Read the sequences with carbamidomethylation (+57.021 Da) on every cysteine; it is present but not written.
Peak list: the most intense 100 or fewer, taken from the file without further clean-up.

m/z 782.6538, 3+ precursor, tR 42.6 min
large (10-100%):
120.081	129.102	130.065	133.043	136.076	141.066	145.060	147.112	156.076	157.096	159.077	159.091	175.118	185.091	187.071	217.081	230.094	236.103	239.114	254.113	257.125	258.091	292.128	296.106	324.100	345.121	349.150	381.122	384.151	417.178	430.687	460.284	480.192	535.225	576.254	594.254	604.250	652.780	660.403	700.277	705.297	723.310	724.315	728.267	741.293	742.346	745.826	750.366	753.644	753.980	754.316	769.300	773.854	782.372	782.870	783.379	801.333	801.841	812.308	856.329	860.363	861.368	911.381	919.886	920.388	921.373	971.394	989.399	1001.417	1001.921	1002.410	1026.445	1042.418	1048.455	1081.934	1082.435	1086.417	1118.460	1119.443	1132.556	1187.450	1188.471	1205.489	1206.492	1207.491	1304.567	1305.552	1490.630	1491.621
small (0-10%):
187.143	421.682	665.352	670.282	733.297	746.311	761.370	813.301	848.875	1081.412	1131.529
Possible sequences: {"SPCYGYQWVSEEHEEAHHT": "99%"}
Mods: only the fixed ones
Formula: C102H136N28O35S
Calculated monoisotopic mass: 2344.9444 Da
Precursor mass error: -2.0 ppm
Explained intensity: 62%
Cleavages seen: 14 of 18
Source protein: Alpha-2-macroglobulin (A2M, P01023)
Taxon: Homo sapiens
Residues the ladder does not order: G5-Y6, E15-H17, H18-T19
Peak labels:
- 133.043: Imm-C(cam)
- 157.096: a2
- 1205.489: y10
- 257.125: y2
- 136.076: Imm-Y
- 159.091: Imm-W
- 345.121: b3
- 185.091: b2
- 1206.492: y10 M+1
- 860.363: y7
- 239.114: y2-H2O
- 296.106: internal CY-CO
- 1304.567: y11
- 258.091: internal PC
- 349.150: internal GYQ
- 920.388: y15^2 M+1
- 1490.630: y12
- 594.254: y5
- 856.329: b7
- 919.886: y15^2
- 1001.921: y16^2 M+1
- 1118.460: y9
- 381.122: internal CYG
- 1187.450: y10-H2O
- 989.399: y8
- 1207.491: y10 M+2
- 911.381: y15-NH3^2
- 1001.417: y16^2
- 801.333: y13-NH3^2
- 723.310: y6
- 230.094: internal PC-CO
- 745.826: y12^2
- 861.368: y7 M+1
- 753.980: y18^3 M+1
- 705.297: y6-H2O
- 754.316: y18^3 M+2
- 769.300: internal PCYGYQ
- 292.128: internal YQ
- 217.081: internal SE
- 1491.621: y12 M+1
- 430.687: y7^2
- 652.780: y11^2
- 724.315: y6 M+1
- 728.267: b6
- 324.100: internal CY
- 1042.418: b8
- 801.841: y13-NH3^2 M+1
- 971.394: y8-H2O
- 700.277: a6
- 753.644: y18^3
- 576.254: y5-H2O
- 421.682: y7-H2O^2

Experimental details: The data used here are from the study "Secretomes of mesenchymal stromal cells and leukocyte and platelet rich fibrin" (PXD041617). Species: Homo sapiens. Sample details: material: L-PRF conditioned medium; extract: conditioned medium, 3 kDa ultrafiltration. The digest was prepared with trypsin. Data were collected with HCD fragmentation on LTQ Orbitrap Elite.